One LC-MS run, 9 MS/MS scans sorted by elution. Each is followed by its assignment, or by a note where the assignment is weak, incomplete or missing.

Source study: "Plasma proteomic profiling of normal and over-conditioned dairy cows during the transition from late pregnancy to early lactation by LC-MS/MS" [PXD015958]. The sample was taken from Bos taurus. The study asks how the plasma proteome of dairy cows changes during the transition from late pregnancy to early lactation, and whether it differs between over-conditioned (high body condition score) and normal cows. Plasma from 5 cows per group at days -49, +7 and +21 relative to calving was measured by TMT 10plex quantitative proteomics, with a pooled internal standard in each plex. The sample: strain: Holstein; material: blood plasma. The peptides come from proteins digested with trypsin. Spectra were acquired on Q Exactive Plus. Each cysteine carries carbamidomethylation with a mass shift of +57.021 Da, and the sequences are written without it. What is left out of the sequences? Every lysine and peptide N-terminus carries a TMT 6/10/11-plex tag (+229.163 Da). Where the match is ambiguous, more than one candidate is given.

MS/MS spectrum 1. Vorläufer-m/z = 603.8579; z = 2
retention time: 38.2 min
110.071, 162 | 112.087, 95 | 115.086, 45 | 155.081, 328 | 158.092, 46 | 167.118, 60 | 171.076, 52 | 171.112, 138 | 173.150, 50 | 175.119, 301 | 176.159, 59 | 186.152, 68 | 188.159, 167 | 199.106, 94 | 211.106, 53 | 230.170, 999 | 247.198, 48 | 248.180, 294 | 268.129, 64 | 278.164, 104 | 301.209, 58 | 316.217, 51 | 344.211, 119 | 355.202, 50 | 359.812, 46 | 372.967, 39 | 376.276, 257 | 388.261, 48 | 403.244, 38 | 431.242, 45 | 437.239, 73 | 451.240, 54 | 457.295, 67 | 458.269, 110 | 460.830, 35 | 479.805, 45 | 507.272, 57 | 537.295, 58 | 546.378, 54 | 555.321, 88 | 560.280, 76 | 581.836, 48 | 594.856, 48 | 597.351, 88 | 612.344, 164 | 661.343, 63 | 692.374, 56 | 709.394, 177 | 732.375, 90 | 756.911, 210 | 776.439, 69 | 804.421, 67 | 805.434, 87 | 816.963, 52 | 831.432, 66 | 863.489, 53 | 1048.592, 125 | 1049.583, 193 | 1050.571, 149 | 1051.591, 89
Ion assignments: 376.276 -> y1 +K | 546.378 -> y3 +AV | 863.489 -> y6 +SET | 344.211 -> b1 +N | 431.242 -> b2 +S | 560.280 -> b3 +E | 661.343 -> b4 +T | 732.375 -> b5 +A | 831.432 -> b6 +V | 316.217 -> a1 | 403.244 -> a2 | 594.856 -> p-H2O(2+) | 230.170 -> cleaved tag
Match: NSETAVK
ID confidence: low
Other candidates: nothing close

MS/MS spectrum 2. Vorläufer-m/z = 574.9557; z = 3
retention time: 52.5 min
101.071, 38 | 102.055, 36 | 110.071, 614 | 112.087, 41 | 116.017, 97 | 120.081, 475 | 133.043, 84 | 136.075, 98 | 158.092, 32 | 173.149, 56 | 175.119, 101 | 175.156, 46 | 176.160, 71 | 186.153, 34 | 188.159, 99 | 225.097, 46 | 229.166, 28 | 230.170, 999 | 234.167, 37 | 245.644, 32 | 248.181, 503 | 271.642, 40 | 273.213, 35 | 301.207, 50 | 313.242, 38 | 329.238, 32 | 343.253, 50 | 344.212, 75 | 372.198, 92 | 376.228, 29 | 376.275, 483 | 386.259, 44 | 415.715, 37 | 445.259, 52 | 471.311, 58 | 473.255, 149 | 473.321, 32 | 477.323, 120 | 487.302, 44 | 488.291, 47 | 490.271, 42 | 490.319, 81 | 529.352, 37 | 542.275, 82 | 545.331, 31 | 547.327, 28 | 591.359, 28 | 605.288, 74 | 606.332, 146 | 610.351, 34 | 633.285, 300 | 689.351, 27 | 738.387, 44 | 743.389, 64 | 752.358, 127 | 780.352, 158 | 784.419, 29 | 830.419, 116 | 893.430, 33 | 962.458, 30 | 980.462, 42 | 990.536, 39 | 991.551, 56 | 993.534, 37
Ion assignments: 606.332 -> y3 +KDD | 743.389 -> y4 +H | 372.198 -> y4(2+) | 830.419 -> y5 +S | 415.715 -> y5(2+) | 344.212 -> b1 +N | 473.255 -> b2 +E | 633.285 -> b3 +C | 780.352 -> b4 +F | 893.430 -> b5 +L | 980.462 -> b6 +S | 962.458 -> b6-H2O | 445.259 -> a2 | 605.288 -> a3 | 752.358 -> a4 | 610.351 -> int. HKD | 102.055 -> E immonium | 110.071 -> H immonium | 120.081 -> F immonium | 133.043 -> C(cam) immonium | 230.170 -> cleaved tag
Match: NECFLSHKDD
ID confidence: very high
Other candidates: nothing close

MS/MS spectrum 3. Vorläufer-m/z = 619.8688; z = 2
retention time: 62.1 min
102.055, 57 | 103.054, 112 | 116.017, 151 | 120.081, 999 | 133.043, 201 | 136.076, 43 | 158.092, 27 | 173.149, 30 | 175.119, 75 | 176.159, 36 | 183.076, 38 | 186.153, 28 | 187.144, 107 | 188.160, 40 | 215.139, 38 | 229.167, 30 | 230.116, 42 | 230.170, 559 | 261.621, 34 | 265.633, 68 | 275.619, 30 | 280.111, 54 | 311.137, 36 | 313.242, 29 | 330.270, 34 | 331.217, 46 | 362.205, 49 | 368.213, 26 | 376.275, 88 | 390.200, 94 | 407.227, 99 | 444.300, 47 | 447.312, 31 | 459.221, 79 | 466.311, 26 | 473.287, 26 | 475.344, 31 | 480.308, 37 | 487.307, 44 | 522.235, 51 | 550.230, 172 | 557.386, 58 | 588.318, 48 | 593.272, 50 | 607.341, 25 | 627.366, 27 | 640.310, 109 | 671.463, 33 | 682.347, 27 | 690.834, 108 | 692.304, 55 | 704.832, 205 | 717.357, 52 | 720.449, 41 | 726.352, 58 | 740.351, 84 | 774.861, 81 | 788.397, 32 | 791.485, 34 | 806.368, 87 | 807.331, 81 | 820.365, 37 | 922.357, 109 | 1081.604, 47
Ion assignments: none made
Match: unknown

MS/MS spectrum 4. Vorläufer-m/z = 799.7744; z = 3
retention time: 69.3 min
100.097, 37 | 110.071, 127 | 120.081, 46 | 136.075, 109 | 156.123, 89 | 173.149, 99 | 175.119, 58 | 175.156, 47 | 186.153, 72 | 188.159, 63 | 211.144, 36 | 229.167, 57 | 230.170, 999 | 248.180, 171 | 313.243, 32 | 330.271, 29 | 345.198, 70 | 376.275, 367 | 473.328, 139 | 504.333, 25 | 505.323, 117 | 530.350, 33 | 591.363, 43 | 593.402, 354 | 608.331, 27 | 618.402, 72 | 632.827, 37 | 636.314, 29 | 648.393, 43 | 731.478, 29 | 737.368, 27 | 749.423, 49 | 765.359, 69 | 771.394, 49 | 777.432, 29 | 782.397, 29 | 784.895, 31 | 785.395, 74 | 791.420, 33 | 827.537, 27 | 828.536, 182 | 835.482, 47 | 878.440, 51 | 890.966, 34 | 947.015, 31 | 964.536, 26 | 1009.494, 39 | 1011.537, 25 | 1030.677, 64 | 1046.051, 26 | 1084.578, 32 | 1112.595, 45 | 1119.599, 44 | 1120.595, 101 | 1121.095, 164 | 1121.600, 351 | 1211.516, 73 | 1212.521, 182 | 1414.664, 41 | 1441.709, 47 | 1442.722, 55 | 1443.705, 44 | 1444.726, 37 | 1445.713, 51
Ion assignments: none made
Match: no confident match

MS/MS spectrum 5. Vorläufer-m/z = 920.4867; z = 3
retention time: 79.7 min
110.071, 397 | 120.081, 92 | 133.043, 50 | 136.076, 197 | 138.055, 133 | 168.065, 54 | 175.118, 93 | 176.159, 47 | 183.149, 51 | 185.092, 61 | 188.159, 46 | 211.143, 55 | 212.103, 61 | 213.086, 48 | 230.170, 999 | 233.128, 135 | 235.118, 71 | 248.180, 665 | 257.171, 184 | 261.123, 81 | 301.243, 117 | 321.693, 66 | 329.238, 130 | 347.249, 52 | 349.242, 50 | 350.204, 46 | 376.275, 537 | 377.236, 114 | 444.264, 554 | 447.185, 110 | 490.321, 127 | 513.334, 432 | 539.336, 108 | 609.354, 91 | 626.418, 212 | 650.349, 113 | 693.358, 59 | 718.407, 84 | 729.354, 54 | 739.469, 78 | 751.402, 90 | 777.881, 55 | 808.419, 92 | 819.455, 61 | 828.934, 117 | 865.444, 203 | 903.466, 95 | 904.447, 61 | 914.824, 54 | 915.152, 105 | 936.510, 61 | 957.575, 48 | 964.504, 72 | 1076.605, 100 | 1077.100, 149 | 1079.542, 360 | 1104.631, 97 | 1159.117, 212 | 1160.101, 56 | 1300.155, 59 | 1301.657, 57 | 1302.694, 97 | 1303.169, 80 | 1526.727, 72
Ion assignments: 376.275 -> y1 +K | 513.334 -> y2 +H | 257.171 -> y2(2+) | 819.455 -> b5 | 110.071 -> H immonium | 120.081 -> F immonium | 133.043 -> C(cam) immonium | 230.170 -> cleaved tag
Match: SQFVQPICLPEPGSSFSPGHK picked at isotope +2
ID confidence: very low
Other candidates: nothing close

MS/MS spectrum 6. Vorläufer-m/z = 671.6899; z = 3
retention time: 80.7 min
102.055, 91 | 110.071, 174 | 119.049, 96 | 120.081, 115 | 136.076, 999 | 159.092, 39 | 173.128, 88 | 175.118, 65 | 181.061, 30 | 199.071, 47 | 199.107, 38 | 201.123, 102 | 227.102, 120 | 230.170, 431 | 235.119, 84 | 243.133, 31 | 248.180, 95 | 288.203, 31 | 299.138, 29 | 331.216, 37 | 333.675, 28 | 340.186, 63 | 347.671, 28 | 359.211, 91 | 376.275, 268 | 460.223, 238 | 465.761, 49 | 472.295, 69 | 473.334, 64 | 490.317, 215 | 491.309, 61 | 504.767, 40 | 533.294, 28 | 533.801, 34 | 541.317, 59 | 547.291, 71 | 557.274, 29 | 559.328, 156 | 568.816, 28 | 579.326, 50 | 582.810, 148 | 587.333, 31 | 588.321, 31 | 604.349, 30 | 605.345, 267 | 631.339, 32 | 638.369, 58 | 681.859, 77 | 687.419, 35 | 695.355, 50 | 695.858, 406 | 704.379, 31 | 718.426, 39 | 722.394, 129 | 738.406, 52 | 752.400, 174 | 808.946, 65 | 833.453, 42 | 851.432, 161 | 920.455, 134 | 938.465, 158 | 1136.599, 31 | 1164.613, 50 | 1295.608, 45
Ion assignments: 376.275 -> y1 +K | 490.317 -> y2 +N | 605.345 -> y3 +N[+0.9840] | 718.426 -> y4 +L | 833.453 -> y5 +D | 359.211 -> b1 +E | 472.295 -> b2 +L | 559.328 -> b3 +S | 722.394 -> b4 +Y | 851.432 -> b5 +E | 938.465 -> b6 +S | 1295.608 -> b9 +LED | 587.333 -> y3-H2O | 588.321 -> y3-NH3 | 541.317 -> b3-H2O | 704.379 -> b4-H2O | 920.455 -> b6-H2O | 331.216 -> a1 | 173.128 -> int. LS-CO | 201.123 -> int. LS | 243.133 -> int. LE | 102.055 -> E immonium | 136.076 -> Y immonium | 230.170 -> cleaved tag
Match: ELSYESLEDLN[+0.9840]NK
ID confidence: moderate
Other candidates: ELSYESLEDLNN[+0.9840]K, very low

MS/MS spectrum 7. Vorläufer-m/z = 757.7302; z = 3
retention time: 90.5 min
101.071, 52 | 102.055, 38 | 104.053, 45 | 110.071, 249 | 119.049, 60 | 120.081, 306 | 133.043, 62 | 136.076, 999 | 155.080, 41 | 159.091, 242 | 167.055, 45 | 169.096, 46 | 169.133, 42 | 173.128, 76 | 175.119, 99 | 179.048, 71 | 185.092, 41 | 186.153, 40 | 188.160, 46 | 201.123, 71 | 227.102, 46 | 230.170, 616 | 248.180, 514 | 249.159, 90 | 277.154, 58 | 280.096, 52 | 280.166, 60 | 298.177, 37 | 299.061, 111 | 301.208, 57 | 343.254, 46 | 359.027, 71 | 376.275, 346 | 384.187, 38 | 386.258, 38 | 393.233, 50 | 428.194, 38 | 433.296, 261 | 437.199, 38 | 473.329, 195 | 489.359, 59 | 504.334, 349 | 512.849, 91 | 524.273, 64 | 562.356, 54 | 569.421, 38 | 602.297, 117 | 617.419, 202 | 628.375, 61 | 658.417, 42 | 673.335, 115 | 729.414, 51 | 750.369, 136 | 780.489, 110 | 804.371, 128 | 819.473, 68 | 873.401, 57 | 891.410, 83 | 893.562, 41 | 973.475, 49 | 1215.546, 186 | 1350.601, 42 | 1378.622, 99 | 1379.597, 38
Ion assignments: 376.275 -> y1 +K | 433.296 -> y2 +G | 504.334 -> y3 +A | 617.419 -> y4 +I | 780.489 -> y5 +Y | 893.562 -> y6 +L | 602.297 -> b4 | 673.335 -> b5 +A | 804.371 -> b6 +M | 891.410 -> b7 +S | 1215.546 -> b11 | 1378.622 -> b12 +Y | 873.401 -> b7-H2O | 173.128 -> int. SL-CO | 201.123 -> int. SL | 249.159 -> int. YL-CO | 277.154 -> int. YL | 102.055 -> E immonium | 104.053 -> M immonium | 136.076 -> Y immonium | 230.170 -> cleaved tag
Match: GEADAMSLD[-18.0106]GGYLYIAGK
ID confidence: moderate
Other candidates: GEADAMS[-18.0106]LDGGYLYIAGK, very low

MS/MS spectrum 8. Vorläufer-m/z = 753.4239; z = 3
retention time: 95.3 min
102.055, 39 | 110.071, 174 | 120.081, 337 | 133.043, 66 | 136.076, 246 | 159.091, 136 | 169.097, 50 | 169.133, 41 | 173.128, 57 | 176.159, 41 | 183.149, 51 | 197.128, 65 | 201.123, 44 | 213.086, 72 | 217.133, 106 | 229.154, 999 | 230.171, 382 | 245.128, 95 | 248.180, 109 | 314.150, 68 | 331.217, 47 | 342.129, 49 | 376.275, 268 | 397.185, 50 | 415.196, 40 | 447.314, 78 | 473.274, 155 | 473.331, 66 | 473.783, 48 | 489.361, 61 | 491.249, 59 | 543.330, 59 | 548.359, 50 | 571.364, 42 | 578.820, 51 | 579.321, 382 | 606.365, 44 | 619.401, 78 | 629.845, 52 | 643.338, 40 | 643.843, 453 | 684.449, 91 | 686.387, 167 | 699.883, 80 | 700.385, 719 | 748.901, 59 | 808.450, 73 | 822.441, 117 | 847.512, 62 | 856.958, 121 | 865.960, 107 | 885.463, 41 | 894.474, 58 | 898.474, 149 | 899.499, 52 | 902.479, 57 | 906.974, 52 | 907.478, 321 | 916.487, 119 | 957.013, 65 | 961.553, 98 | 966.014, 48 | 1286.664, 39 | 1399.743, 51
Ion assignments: 229.154 -> y2 +PL | 331.217 -> b1 +T | 491.249 -> b2 +C | 473.274 -> b4(2+) +PK | 579.321 -> b6(2+) +PD | 1286.664 -> b7 +E | 643.843 -> b7(2+) | 1399.743 -> b8 +L | 700.385 -> b8(2+) | 748.901 -> b9(2+) +P | 822.441 -> b10(2+) +F | 865.960 -> b11(2+) +S | 916.487 -> b12(2+) +T | 966.014 -> b13(2+) +V | 856.958 -> b11-H2O(2+) | 907.478 -> b12-H2O(2+) | 957.013 -> b13-H2O(2+) | 169.133 -> int. VP-CO | 173.128 -> int. TV-CO | 197.128 -> int. VP | 201.123 -> int. TV | 213.086 -> int. PD | 217.133 -> int. PF-CO | 245.128 -> int. PF | 342.129 -> int. PDE | 102.055 -> E immonium | 120.081 -> F immonium | 133.043 -> C(cam) immonium | 230.171 -> cleaved tag
Match: TCPKPDELPFSTVVPL
ID confidence: very high
Other candidates: nothing close

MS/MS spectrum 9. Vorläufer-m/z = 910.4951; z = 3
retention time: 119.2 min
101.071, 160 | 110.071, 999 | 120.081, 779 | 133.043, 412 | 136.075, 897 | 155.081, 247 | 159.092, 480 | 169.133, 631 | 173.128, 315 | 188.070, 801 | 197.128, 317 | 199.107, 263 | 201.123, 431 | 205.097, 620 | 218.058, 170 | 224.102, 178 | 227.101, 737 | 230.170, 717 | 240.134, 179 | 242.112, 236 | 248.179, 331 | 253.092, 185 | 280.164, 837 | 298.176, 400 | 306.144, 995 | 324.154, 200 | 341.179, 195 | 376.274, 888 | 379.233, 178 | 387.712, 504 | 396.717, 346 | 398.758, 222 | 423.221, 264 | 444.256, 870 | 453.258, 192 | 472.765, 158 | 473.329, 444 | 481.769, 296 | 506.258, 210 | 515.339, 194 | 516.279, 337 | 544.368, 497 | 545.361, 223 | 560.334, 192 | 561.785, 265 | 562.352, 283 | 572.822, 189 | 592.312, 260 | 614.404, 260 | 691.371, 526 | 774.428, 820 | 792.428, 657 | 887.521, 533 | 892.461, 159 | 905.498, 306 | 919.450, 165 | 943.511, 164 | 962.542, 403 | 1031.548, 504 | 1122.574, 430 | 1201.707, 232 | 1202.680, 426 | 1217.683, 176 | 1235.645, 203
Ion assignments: none made
Match: no confident match